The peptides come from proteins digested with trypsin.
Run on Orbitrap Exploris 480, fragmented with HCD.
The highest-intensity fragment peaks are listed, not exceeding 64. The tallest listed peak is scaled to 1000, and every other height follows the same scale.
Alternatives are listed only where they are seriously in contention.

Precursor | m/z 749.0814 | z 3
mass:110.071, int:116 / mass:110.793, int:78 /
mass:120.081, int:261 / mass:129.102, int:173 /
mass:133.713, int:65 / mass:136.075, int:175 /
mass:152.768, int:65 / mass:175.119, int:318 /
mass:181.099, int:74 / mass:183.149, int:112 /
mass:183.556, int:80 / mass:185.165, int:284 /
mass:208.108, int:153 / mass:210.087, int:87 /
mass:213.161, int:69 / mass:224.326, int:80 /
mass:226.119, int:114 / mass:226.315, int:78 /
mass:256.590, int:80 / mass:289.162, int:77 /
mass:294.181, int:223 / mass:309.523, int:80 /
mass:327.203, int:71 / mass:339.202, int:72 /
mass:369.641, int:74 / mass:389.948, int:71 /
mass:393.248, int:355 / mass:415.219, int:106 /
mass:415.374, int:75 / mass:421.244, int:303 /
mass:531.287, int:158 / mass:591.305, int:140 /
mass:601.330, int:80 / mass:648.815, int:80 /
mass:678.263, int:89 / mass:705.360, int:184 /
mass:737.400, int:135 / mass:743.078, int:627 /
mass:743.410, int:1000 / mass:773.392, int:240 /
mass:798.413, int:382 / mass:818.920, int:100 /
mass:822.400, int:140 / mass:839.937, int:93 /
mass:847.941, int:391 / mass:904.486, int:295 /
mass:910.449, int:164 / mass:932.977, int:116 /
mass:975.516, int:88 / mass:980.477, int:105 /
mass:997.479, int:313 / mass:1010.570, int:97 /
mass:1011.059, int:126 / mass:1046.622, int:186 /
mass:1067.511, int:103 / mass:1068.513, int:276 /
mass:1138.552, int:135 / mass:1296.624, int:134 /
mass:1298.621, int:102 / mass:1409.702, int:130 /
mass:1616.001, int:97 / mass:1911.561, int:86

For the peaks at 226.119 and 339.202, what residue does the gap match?
Here the gap is 113.083, a match for leucine or isoleucine (L/I) with its residue mass of 113.084.

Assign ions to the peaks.
175.119 (y1 +R); 531.287 (y4 +QLD); 773.392 (y6 +QN); 910.449 (y7 +H); 997.479 (y8 +S); 1068.513 (y9 +A); 591.305 (y10(2+) +L); 1296.624 (y11 +D); 648.815 (y11(2+)); 1409.702 (y12 +L); 705.360 (y12(2+)); 798.413 (y14(2+) +SV); 847.941 (y15(2+) +V); 904.486 (y16(2+) +I); 1010.570 (y18(2+) +LV); 226.119 (b2 +QP); 339.202 (b3 +L); 208.108 (b2-H2O); 421.244 (b4-NH3); 1046.622 (b10-H2O); 743.078 (parent-H2O(3+)); 743.410 (parent-NH3(3+)); 185.165 (internal-LV-CO); 213.161 (internal-LV); 415.219 (internal-SVLD); 110.071 (immonium H)

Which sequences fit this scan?
QPLVIVSVLDLASHQNQLDR [99%]

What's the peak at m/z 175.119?
The peak at m/z 175.119 comes from y1, that is, the last residue (R), charge 1+.

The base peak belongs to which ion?
The ion observed at m/z 743.410 is parent-NH3(3+). It represents the whole peptide after loss of ammonia.

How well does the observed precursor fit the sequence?
The mass error is -0.1 ppm, as the calculated m/z is 749.0815.

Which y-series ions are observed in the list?
y1, y4, y6, y7, y8, y9, y10, y11, y12, y14, y15, y16 and y18.